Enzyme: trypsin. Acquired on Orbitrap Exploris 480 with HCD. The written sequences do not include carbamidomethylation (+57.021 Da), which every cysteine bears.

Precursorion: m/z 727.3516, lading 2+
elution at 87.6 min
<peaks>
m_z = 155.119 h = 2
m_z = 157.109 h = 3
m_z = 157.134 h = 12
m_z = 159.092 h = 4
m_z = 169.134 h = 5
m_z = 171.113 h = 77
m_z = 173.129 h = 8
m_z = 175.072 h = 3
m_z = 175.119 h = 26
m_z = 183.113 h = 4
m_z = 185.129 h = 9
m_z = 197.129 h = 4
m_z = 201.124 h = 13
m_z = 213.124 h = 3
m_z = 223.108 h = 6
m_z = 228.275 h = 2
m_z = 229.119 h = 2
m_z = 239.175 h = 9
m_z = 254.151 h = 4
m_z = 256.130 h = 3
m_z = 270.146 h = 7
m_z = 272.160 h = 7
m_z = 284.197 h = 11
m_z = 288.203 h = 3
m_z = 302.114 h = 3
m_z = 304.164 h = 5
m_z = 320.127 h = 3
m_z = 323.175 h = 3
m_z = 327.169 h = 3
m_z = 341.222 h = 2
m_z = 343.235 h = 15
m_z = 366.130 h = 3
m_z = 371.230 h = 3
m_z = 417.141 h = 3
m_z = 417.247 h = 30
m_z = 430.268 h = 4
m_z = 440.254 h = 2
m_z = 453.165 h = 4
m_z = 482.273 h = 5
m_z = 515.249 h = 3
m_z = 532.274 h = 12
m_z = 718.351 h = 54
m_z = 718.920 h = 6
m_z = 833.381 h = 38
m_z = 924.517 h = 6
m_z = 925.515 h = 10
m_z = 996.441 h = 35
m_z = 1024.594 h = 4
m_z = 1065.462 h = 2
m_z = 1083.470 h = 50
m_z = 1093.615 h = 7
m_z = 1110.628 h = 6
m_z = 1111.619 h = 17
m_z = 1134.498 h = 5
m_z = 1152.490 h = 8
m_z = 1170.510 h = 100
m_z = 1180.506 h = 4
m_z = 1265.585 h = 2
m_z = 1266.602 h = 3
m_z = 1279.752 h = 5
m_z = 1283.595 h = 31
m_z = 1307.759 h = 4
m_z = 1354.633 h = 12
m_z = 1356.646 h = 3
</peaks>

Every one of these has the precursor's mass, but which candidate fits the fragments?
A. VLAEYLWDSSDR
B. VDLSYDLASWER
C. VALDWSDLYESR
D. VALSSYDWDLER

It's D: VALSSYDWDLER. Count of matched b and y ions: 4 for A, 3 for B, 6 for C and 14 for D.

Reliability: 99%
Fragment assignments:
m/z 1170.510: y9
m/z 171.113: b2
m/z 718.351: y5
m/z 1083.470: y8
m/z 833.381: y6
m/z 996.441: y7
m/z 1283.595: y10
m/z 417.247: y3
m/z 175.119: y1
m/z 201.124: internal-LS
m/z 532.274: y4
m/z 1354.633: y11
m/z 157.134: internal-AL-CO
m/z 284.197: b3
m/z 185.129: internal-AL
m/z 173.129: internal-LS-CO
m/z 1152.490: y9-H2O
m/z 272.160: internal-ALS
m/z 304.164: y2
m/z 453.165: internal-SSYD
m/z 159.092: imm W
m/z 183.113: internal-LS-H2O
m/z 254.151: internal-ALS-H2O
m/z 417.141: internal-DWD
m/z 515.249: y4-NH3
m/z 157.109: y1-H2O
m/z 302.114: internal-DW
m/z 371.230: b4
m/z 366.130: internal-SYD
m/z 175.072: internal-SS
m/z 1265.585: y10-H2O
m/z 1065.462: y8-H2O
m/z 440.254: b5-H2O
m/z 229.119: internal-DL
Likely interfering peptide: RPIDLISEVSPVK (2+, m/z 726.93): y3 343.235, y4 430.268, b4 482.273, b8 924.517